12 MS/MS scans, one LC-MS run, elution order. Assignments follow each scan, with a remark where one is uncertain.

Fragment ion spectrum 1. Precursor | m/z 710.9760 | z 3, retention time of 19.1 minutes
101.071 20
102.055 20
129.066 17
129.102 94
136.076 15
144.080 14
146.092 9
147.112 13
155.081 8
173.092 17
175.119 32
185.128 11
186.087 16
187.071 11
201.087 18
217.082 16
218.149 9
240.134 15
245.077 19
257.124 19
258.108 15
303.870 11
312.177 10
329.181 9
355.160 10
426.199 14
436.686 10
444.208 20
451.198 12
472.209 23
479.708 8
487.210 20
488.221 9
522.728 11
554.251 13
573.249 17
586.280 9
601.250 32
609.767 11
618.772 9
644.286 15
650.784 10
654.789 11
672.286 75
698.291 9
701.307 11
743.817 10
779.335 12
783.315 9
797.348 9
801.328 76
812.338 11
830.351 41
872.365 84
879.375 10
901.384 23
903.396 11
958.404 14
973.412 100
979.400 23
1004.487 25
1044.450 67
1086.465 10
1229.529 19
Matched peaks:
* 175.12 = y1
* 312.18 = y2
* 472.21 = y3
* 601.25 = y4
* 672.29 = y5
* 801.33 = y6
* 872.37 = y7
* 436.69 = y7++
* 973.41 = y8
* 487.21 = y8++
* 1044.45 = y9
* 522.73 = y9++
* 1229.53 = y11
* 650.78 = y12++
* 743.82 = y14++
* 779.34 = y15++
* 879.38 = y17++
* 245.08 = b2
* 444.21 = b4
* 573.25 = b5
* 644.29 = b6
* 701.31 = b7
* 830.35 = b8
* 901.38 = b9
* 451.20 = b9++
* 958.40 = b10
* 479.71 = b10++
* 1086.47 = b11
* 783.32 = y6-H2O
* 355.16 = b3-H2O
* 426.20 = b4-H2O
* 812.34 = b8-H2O
* 217.08 = a2
* 129.07 = internal AG
* 155.08 = internal AT-H2O
* 173.09 = internal AT
* 186.09 = internal GQ
* 187.07 = internal GE
* 201.09 = internal AE
* 257.12 = internal AGQ
* 258.11 = internal EAG
* 329.18 = internal EKA
* 101.07 = Imm-Q
* 102.06 = Imm-E
Top candidate: DEKAEAGEAGQATAEAEC[+57.0215]HR as its M+1 isotope
Confidence: secure
Other possibilities: none in contention
PTMs: carbamidomethylation on C18

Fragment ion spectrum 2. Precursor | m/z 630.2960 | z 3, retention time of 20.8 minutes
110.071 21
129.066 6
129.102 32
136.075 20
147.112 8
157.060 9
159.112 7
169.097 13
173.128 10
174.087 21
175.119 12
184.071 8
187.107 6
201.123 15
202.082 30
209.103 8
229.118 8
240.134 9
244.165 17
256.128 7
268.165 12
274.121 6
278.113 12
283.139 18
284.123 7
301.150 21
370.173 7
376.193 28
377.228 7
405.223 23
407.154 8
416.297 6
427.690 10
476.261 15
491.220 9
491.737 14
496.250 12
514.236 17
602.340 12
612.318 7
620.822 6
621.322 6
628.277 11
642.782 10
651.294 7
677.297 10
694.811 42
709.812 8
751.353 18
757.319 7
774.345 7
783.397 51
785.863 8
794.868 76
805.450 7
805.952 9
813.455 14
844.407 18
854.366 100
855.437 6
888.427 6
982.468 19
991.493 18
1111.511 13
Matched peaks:
* 175.12 = y1
* 376.19 = y4
* 491.22 = y5
* 628.28 = y6
* 757.32 = y7
* 854.37 = y8
* 427.69 = y8++
* 982.47 = y9
* 491.74 = y9++
* 1111.51 = y10
* 651.29 = y11++
* 694.81 = y12++
* 751.35 = y13++
* 794.87 = y14++
* 844.41 = y15++
* 202.08 = b2
* 301.15 = b3
* 785.86 = b14++
* 642.78 = y11-NH3++
* 184.07 = b2-H2O
* 283.14 = b3-H2O
* 284.12 = b3-NH3
* 370.17 = b4-H2O
* 174.09 = a2
* 159.11 = internal SV-CO
* 169.10 = internal SV-H2O
* 173.13 = internal SL-CO
* 187.11 = internal SV
* 201.12 = internal SL
* 278.11 = internal SW[+3.9949]
* 407.15 = internal SW[+3.9949]E
* 110.07 = Imm-H
Top candidate: NSVSLSW[+3.9949]EKPEHDGGSR
Confidence: probable
Other possibilities: none in contention
PTMs: oxidation to kynurenine on W7; Precursor error: -2.6 ppm

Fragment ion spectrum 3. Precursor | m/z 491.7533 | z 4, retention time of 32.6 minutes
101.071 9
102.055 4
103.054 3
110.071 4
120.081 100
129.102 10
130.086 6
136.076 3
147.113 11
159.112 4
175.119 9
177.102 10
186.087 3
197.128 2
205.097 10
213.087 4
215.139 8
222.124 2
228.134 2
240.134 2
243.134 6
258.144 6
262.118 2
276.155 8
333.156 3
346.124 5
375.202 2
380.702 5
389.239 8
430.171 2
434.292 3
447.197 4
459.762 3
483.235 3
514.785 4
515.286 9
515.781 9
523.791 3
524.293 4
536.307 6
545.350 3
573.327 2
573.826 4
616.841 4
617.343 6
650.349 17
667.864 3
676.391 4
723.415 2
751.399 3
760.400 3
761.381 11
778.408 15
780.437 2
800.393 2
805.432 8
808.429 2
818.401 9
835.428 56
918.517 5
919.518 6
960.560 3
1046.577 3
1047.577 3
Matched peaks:
* 175.12 = y1
* 545.35 = y4
* 676.39 = y5
* 805.43 = y6
* 918.52 = y7
* 459.76 = y7++
* 1046.58 = y8
* 523.79 = y8++
* 243.13 = b2
* 514.79 = y8-H2O++
* 215.14 = a2
* 101.07 = Imm-Q
* 102.06 = Imm-E
* 515.29 = y8-H2O++ isotope
* 524.29 = y8++ isotope
* 919.52 = y7 isotope
* 1047.58 = y8 isotope
Top candidate: LEEASGATSAQIEMNKKR as its M+1 isotope
Confidence: probable
Other possibilities: none in contention
PTMs: none

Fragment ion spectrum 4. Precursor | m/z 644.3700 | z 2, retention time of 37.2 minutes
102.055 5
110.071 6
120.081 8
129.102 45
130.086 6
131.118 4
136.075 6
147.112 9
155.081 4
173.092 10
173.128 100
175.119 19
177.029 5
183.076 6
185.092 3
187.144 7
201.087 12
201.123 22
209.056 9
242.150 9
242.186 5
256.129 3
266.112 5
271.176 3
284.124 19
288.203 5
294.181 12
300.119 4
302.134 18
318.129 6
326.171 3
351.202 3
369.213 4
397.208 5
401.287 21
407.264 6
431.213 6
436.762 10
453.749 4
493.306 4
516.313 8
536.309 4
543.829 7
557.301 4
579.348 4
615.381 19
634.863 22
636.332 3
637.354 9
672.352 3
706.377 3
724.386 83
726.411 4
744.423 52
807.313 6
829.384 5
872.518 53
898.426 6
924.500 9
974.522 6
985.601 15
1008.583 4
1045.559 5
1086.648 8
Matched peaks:
* 175.12 = y1
* 288.20 = y2
* 401.29 = y3
* 516.31 = y4
* 615.38 = y5
* 744.42 = y6
* 872.52 = y7
* 436.76 = y7++
* 985.60 = y8
* 493.31 = y8++
* 1086.65 = y9
* 543.83 = y9++
* 579.35 = y10++
* 201.09 = b2
* 302.13 = b3
* 672.35 = b6
* 271.18 = y2-NH3
* 726.41 = y6-H2O
* 183.08 = b2-H2O
* 284.12 = b3-H2O
* 397.21 = b4-H2O
* 102.06 = a1
* 173.09 = a2
* 634.86 = precursor-H2O++
* 242.19 = internal LK
Top candidate: EATLKEVDILR as its M+1 isotope
Confidence: secure
Other possibilities: none in contention
PTMs: none

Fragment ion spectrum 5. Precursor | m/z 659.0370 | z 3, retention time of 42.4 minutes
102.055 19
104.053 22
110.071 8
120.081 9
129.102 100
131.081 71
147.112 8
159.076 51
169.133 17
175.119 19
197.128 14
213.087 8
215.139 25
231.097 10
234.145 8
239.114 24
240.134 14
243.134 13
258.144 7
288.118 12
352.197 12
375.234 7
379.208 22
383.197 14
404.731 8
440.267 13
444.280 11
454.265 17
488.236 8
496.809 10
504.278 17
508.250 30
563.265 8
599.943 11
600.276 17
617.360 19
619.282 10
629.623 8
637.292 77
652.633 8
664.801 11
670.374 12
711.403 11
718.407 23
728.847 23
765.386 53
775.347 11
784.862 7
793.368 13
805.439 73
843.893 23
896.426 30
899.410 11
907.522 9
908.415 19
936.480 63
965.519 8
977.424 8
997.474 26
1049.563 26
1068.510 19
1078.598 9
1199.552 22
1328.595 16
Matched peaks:
* 175.12 = y1
* 375.23 = y3
* 504.28 = y4
* 617.36 = y5
* 718.41 = y6
* 805.44 = y7
* 936.48 = y8
* 1049.56 = y9
* 243.13 = b2
* 454.27 = b4-H2O
* 711.40 = b6-H2O
* 404.73 = b7-H2O++
* 907.52 = b8-H2O
* 102.06 = a1
* 215.14 = a2
* 104.05 = Imm-M
Top candidate: ELKTKEPVIMSTLETVR as its M+1 isotope
Confidence: secure
Other possibilities: none in contention
PTMs: none

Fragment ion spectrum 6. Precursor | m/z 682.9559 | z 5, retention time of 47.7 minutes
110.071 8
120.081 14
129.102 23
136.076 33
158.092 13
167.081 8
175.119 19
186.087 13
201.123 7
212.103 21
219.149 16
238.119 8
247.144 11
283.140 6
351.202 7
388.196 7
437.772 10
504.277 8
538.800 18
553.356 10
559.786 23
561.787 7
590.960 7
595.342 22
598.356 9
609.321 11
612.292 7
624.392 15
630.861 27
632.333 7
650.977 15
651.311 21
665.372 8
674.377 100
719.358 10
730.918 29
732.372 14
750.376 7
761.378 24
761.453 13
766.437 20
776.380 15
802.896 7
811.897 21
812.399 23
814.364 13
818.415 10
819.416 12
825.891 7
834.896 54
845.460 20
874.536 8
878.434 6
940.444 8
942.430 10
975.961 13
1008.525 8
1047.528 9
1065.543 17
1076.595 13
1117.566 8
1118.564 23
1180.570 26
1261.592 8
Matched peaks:
* 175.12 = y1
* 553.36 = y4
* 624.39 = y5
* 761.45 = y6
* 874.54 = y7
* 437.77 = y7++
* 1076.60 = y9
* 538.80 = y9++
* 595.34 = y10++
* 630.86 = y11++
* 674.38 = y12++
* 730.92 = y13++
* 766.44 = y14++
* 598.36 = b6
* 761.38 = b15++
* 834.90 = b16++
* 940.44 = b18++
* 975.96 = b19++
* 650.98 = b19+++
* 158.09 = y1-NH3
* 665.37 = y12-H2O++
* 825.89 = b16-H2O++
* 186.09 = internal NA
* 201.12 = internal LS
* 212.10 = internal PN
* 283.14 = internal PNA
* 110.07 = Imm-H
* 651.31 = b19+++ isotope
Top candidate: KVADALTN[+0.9840]AVAHVDDM[+15.9949]PNALSALSDLHAHKLR
Confidence: favoured
Other possibilities: none in contention

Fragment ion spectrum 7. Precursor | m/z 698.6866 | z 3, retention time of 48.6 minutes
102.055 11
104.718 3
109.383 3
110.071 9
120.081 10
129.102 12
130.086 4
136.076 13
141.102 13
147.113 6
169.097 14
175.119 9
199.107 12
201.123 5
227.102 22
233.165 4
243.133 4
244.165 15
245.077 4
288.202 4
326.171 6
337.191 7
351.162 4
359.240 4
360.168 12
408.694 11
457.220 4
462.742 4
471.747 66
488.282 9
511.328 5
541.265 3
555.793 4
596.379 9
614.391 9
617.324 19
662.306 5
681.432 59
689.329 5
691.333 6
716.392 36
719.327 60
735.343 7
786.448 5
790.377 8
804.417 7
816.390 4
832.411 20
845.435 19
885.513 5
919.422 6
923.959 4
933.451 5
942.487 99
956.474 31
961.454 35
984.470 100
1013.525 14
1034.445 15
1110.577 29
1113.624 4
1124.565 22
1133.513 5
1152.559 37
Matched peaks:
* 175.12 = y1
* 359.24 = y3
* 488.28 = y4
* 617.32 = y5
* 716.39 = y6
* 845.44 = y7
* 942.49 = y8
* 471.75 = y8++
* 1013.53 = y9
* 1110.58 = y10
* 555.79 = y10++
* 662.31 = b6
* 719.33 = b7
* 360.17 = b7++
* 408.69 = b8++
* 457.22 = b9++
* 984.47 = b10
* 541.27 = b11++
* 1152.56 = b12
* 462.74 = y8-H2O++
* 351.16 = b7-H2O++
* 691.33 = a7
* 956.47 = a10
* 1124.57 = a12
* 141.10 = internal PA-CO
* 169.10 = internal PA
* 199.11 = internal PE-CO
* 227.10 = internal PE
* 243.13 = internal EL
* 326.17 = internal PEV
* 102.06 = Imm-E
Top candidate: C[+39.9949]PAPPRGPPAPAPEVEELAR
Confidence: favoured
Other possibilities: none in contention

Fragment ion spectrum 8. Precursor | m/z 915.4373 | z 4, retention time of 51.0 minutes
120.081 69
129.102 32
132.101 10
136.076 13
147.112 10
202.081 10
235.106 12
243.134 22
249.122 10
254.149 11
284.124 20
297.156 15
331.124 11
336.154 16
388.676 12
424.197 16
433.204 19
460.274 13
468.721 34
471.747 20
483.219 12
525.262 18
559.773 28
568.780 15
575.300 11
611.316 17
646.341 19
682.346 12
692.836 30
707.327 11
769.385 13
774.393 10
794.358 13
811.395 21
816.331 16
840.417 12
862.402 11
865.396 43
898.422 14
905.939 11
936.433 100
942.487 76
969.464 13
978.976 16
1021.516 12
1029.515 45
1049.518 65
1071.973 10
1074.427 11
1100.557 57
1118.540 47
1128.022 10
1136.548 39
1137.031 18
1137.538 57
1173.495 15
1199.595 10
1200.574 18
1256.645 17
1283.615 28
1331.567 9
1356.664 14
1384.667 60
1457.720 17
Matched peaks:
* 132.10 = y1
* 460.27 = y4
* 575.30 = y5
* 646.34 = y6
* 774.39 = y7
* 942.49 = y9
* 471.75 = y9++
* 1029.52 = y10
* 1100.56 = y11
* 1256.65 = y13
* 1457.72 = y16
* 1137.03 = y25++
* 707.33 = b5
* 794.36 = b6
* 865.40 = b7
* 433.20 = b7++
* 936.43 = b8
* 468.72 = b8++
* 1049.52 = b9
* 525.26 = b9++
* 1136.55 = b10
* 568.78 = b10++
* 1283.62 = b11
* 1384.67 = b12
* 692.84 = b12++
* 243.13 = y2-H2O
* 1128.02 = y25-H2O++
* 388.68 = b6-H2O++
* 424.20 = b7-H2O++
* 1118.54 = b10-H2O
* 559.77 = b10-H2O++
* 1021.52 = a9
* 1356.66 = a12
* 202.08 = internal NS
* 235.11 = internal SF
* 249.12 = internal FT
* 284.12 = internal PAD
* 297.16 = internal PAQ
* 331.12 = internal EGGS
* 336.15 = internal SFT
* 483.22 = internal PAQAD
* 611.32 = internal PAQADK
* 120.08 = Imm-F
* 136.08 = Imm-Y
* 1137.54 = y25++ isotope
Top candidate: RYC[+57.0215]INSAALSFTPADSSGTAEGGSGVASPAQADKAEL as its M+2 isotope
Confidence: secure
Other possibilities: none in contention
PTMs: carbamidomethylation on C3

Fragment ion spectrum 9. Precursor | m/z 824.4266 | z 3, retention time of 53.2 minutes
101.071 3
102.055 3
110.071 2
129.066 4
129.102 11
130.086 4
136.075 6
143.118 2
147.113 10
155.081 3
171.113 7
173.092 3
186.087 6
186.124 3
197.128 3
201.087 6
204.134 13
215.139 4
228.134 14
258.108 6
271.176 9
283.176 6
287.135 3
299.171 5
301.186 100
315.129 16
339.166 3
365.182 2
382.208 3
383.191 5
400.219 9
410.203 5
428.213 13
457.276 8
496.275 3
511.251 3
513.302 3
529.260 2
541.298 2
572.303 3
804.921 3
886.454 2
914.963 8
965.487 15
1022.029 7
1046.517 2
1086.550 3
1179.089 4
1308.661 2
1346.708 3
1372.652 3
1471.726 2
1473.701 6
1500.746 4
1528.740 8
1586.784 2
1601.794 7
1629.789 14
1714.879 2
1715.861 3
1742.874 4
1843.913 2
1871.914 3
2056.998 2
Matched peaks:
* 147.11 = y1
* 204.13 = y2
* 301.19 = y3
* 457.28 = y5
* 572.30 = y6
* 1346.71 = y12
* 804.92 = y14++
* 886.45 = y15++
* 914.96 = y16++
* 965.49 = y17++
* 1022.03 = y18++
* 1086.55 = y19++
* 1179.09 = y22++
* 171.11 = b2
* 228.13 = b3
* 299.17 = b4
* 428.21 = b5
* 541.30 = b6
* 129.10 = y1-H2O
* 130.09 = y1-NH3
* 186.12 = y2-H2O
* 283.18 = y3-H2O
* 410.20 = b5-H2O
* 143.12 = a2
* 271.18 = a4
* 400.22 = a5
* 513.30 = a6
* 101.07 = internal GA-CO
* 129.07 = internal GA
* 155.08 = internal PG
* 173.09 = internal AE-CO
* 186.09 = internal GGA
* 197.13 = internal VP
* 201.09 = internal AE
* 215.14 = internal IT
* 258.11 = internal GAE
* 315.13 = internal GGAE
* 102.06 = Imm-E
* 136.08 = Imm-Y
Top candidate: IGGAEITGYYVNYREVIDGVPGK as its M+1 isotope
Confidence: secure
Other possibilities: none in contention
PTMs: none

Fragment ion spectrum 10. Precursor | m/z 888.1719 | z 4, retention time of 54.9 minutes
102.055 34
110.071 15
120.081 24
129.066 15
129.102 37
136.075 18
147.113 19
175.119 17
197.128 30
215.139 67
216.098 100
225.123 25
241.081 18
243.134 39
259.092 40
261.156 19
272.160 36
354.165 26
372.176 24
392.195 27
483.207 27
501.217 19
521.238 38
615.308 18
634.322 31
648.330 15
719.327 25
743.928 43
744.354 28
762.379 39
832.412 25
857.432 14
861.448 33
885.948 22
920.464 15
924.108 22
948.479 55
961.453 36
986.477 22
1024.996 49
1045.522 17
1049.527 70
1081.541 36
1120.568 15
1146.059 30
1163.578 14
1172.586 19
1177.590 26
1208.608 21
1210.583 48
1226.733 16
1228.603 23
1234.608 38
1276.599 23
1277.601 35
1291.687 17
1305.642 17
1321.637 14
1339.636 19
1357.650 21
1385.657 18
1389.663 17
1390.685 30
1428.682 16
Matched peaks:
* 175.12 = y1
* 885.95 = y15++
* 1172.59 = y20++
* 216.10 = b2
* 1163.58 = y20-H2O++
* 102.06 = Imm-E
* 110.07 = Imm-H
Top candidate: TNISDEESEQATEMLVHNAQNLM[+15.9949]QSVKETVR as its M+2 isotope
Confidence: uncertain
Other possibilities: none in contention

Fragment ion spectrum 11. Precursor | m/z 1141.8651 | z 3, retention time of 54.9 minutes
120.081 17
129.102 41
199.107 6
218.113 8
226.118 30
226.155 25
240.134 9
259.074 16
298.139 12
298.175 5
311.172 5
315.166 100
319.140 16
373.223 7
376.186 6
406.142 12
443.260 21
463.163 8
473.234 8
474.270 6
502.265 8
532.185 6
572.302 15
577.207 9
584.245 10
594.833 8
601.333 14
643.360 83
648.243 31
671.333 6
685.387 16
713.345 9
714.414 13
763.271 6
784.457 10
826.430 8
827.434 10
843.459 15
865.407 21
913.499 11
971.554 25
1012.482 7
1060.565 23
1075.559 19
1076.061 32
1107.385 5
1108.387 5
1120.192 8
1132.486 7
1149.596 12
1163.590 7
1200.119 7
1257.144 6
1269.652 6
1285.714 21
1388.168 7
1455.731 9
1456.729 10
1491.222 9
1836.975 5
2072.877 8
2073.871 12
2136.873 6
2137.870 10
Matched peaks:
* 218.11 = y2
* 315.17 = y3
* 443.26 = y4
* 572.30 = y5
* 685.39 = y6
* 784.46 = y7
* 913.50 = y8
* 1060.57 = y9
* 594.83 = y10++
* 1285.71 = y11
* 643.36 = y11++
* 1075.56 = y18++
* 298.14 = y3-NH3
* 259.07 = b2-NH3
* 406.14 = b3-NH3
* 463.16 = b4-NH3
* 577.21 = b5-NH3
* 648.24 = b6-NH3
* 763.27 = b7-NH3
* 199.11 = internal PT
* 226.12 = internal PQ
* 226.16 = internal PK
* 319.14 = internal FGN
* 373.22 = internal PKF
* 376.19 = internal FEV
* 474.27 = internal PTFK
* 502.27 = internal PKFE
* 601.33 = internal PKFEV
* 714.41 = internal PKFEVI
* 120.08 = Imm-F
* 1076.06 = y18++ isotope
Top candidate: QM[+15.9949]FGNADMN[+0.9840]TFPTFKFEDPKFEVIEKPQA
Confidence: probable
Other possibilities: none in contention
PTMs: oxidation on M2 and deamidation on N9; Precursor error: -3.0 ppm

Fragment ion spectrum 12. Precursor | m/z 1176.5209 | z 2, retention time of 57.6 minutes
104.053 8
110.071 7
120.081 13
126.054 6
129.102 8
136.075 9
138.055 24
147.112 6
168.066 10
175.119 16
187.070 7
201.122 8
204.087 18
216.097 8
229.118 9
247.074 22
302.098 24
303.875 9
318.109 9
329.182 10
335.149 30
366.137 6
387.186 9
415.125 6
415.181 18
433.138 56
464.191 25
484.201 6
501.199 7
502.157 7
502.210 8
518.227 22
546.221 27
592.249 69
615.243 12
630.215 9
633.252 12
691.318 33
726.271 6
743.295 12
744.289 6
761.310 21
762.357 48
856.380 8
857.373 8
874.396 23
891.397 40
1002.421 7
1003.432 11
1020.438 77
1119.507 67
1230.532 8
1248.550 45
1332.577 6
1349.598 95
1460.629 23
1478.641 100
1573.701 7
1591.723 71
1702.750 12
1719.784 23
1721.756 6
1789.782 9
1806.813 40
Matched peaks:
* 175.12 = y1
* 335.15 = y2
* 464.19 = y3
* 592.25 = y4
* 691.32 = y5
* 762.36 = y6
* 891.40 = y7
* 1020.44 = y8
* 1119.51 = y9
* 1248.55 = y10
* 1349.60 = y11
* 1478.64 = y12
* 1591.72 = y13
* 1719.78 = y14
* 1806.81 = y15
* 247.07 = b2
* 318.11 = b3
* 433.14 = b4
* 546.22 = b5
* 633.25 = b6
* 761.31 = b7
* 874.40 = b8
* 1003.43 = b9
* 1002.42 = y8-H2O
* 1230.53 = y10-H2O
* 1460.63 = y12-H2O
* 1573.70 = y13-H2O
* 1702.75 = y14-NH3
* 1789.78 = y15-NH3
* 415.13 = b4-H2O
* 615.24 = b6-H2O
* 743.30 = b7-H2O
* 744.29 = b7-NH3
* 856.38 = b8-H2O
* 857.37 = b8-NH3
* 518.23 = a5
* 187.07 = internal DA
* 201.12 = internal LS
* 216.10 = internal SQ
* 229.12 = internal DL
* 302.10 = internal DAD
* 329.18 = internal LSQ
* 387.19 = internal ADLS
* 415.18 = internal DADL
* 104.05 = Imm-M
Top candidate: MDADLSQLQ[+0.9840]TEVEEAVQEC[+57.0215]R
Confidence: secure
Other possibilities: none in contention
PTMs: deamidation on Q9 and carbamidomethylation on C19; Precursor error: +0.7 ppm

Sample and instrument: Taxonomy: Homo sapiens. The sample: material: right atrium biopsy; clinical group: mitral valve regurgitation; fraction: 4. Cleaved with trypsin. Tandem mass spectra were obtained on Q Exactive by means of HCD fragmentation.